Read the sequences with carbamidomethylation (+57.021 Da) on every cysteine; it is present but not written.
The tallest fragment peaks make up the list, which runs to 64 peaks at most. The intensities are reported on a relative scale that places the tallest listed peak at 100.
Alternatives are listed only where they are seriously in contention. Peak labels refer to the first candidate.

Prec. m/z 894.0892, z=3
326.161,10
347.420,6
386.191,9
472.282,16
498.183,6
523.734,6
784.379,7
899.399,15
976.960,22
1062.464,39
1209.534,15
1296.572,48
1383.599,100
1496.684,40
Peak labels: 784.379 [y7], 899.399 [y8 +D], 1062.464 [y9 +Y], 1209.534 [y10 +F], 1296.572 [y11 +S], 1383.599 [y12 +S], 1496.684 [y13 +L], 976.960 [y18 2+], 498.183 [b5-H2O]
Best candidate: TDSPDLVASLNALSSFYDENSAHAR - 90%
Mass error: +1.7 ppm; Explained intensity: 86%; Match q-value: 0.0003; Measured neutral mass: 2679.246 Da

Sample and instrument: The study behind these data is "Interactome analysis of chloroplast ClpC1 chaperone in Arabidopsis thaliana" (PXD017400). Sample species: Arabidopsis thaliana. Conditions of this sample: material: rosette leaf, StrepTactin affinity eluate. Protease used: trypsin. The mass spectrometer was Q Exactive.